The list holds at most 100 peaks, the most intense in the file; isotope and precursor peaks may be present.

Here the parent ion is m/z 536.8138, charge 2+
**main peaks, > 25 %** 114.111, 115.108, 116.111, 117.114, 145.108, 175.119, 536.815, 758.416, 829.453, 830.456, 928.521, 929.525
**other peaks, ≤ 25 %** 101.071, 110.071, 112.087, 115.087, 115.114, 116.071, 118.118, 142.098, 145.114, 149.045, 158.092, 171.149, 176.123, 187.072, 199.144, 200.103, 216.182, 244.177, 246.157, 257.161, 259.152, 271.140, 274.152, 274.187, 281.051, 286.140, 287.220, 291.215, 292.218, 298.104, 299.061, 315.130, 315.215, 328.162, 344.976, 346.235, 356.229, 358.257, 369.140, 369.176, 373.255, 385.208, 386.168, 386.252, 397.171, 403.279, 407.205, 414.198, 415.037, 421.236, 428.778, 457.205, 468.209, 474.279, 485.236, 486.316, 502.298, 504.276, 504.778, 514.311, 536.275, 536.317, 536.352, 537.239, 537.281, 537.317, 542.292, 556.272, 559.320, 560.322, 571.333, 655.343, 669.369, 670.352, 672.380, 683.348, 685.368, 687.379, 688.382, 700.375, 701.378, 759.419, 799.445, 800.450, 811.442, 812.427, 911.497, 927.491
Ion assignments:
101.071 immonium Q
112.087 immonium R-17
114.111 reporter
115.108 reporter
115.114 reporter
116.111 reporter
117.114 reporter
118.118 reporter isotope
145.108 whole tag
158.092 y1-17
171.149 int(VV-28)
175.119 y1
176.123 y1 isotope
187.072 int(GE)
199.144 int(VV)
200.103 int(AQ)
216.182 a1
244.177 b1
257.161 y2-17
271.140 int(AAQ)
274.187 y2
286.140 int(GEV)
287.220 a2
315.130 int(QGE)
315.215 b2
328.162 int(AAQG)
356.229 y3-17
358.257 a3
373.255 y3
385.208 int(GEVV)
386.168 int(AQGE)
386.252 b3
414.198 int(QGEV)
486.316 a4
502.298 y4
514.311 b4
536.815 precursor^2+
537.317 precursor^2+ isotope
542.292 y5-17
559.320 y5
560.322 y5 isotope
571.333 b5
669.369 y6-18
670.352 y6-17
672.380 a6
683.348 b6-17
687.379 y6
688.382 y6 isotope
700.375 b6
701.378 b6 isotope
758.416 y7
759.419 y7 isotope
799.445 b7
800.450 b7 isotope
811.442 y8-18
812.427 y8-17
829.453 y8
830.456 y8 isotope
ID: (itraq4)-VAAQGEVVR
Confidence: confident, 99%
Intensity explained: 73%; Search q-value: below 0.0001; Organism: Mus musculus; Neutral mass: 1071.613 Da; Order not fixed by the main ion series: none

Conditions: Material from Mus musculus was analysed. Sample details: material: sperm; itraq mix: Cmtm4 knockout and wild type. The proteins had been digested by trypsin. The instrument used was Q Exactive.